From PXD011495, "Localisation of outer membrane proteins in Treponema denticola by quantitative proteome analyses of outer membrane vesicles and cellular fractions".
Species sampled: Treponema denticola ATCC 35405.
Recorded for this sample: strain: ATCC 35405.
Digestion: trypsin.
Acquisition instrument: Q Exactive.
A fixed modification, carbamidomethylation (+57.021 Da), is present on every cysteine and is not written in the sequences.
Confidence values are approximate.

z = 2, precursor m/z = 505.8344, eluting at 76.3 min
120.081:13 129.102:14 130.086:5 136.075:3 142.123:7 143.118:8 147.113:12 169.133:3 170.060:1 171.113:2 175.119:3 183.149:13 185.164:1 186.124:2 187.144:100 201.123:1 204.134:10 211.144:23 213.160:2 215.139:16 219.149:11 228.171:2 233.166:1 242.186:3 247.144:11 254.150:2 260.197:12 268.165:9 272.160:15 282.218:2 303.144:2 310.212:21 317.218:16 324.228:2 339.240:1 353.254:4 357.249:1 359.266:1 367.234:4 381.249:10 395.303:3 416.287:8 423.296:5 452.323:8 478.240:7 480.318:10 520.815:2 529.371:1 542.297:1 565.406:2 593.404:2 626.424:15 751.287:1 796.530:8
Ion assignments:
mz,ion
147.113,y1
204.134,y2
317.218,y3
416.287,y4
529.371,y5
626.424,y6
796.530,y8
215.139,b2
272.160,b3
129.102,y1-H2O
130.086,y1-NH3
186.124,y2-H2O
254.150,b3-H2O
367.234,b4-H2O
187.144,a2
143.118,IG-CO internal
171.113,IG internal
183.149,LP-CO internal
185.164,LV-CO internal
211.144,LP internal
213.160,LV internal
268.165,GLP internal
310.212,PLV internal
324.228,LPL internal
381.249,IGLP internal
423.296,LPLV internal
480.318,PLVLG internal
Top candidate: TIGLPLVLGK
ID confidence: 99%
Modified residues: none
Chemical formula: C48H87N11O12
Theoretical neutral mass: 1009.6536 Da
Precursor mass error: +0.7 ppm
Intensity explained: 76%
Order not fixed by the main ion series: T1-I2